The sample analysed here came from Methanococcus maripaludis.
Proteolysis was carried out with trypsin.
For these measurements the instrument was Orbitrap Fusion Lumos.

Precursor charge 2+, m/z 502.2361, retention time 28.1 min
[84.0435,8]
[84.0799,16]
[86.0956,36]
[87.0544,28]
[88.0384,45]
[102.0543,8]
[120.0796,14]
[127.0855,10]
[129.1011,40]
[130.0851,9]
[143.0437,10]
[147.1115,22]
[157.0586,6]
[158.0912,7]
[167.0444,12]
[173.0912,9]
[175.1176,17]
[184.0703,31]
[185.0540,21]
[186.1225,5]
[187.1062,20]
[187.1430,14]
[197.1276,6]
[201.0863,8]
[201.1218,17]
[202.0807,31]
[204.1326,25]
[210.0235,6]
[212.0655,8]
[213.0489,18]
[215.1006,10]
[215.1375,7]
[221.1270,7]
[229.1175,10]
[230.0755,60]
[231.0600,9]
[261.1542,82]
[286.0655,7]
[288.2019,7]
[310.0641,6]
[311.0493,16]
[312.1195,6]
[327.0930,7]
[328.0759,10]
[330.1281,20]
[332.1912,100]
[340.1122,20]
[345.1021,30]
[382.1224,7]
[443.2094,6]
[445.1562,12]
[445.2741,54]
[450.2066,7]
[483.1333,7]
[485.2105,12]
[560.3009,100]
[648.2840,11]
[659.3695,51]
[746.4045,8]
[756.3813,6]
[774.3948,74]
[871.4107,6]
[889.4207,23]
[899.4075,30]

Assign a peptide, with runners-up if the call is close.
NDDVDIAGGK
How sure: very strong

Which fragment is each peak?
84.0799,imm. K-NH3
86.0956,imm. L/I
87.0544,a1+
88.0384,imm. D
129.1011,y1-H2O+
130.0851,y1-NH3+
147.1115,y1+
186.1225,y2-H2O+
187.1062,y2-NH3+
201.1218,internal DI-CO
202.0807,a2+
204.1326,y2+
212.0655,b2-H2O+
213.0489,b2-NH3+
215.1006,internal DV
229.1175,internal DI
230.0755,b2+
231.0600,internal DD
261.1542,y3+
327.0930,b3-H2O+
328.0759,b3-NH3+
330.1281,internal DDV
332.1912,y4+
345.1021,b3+
443.2094,internal DVDI
445.1562,internal DDVD
445.2741,y5+
560.3009,y6+
659.3695,y7+
756.3813,y8-H2O+
774.3948,y8+
871.4107,y9-H2O+
889.4207,y9+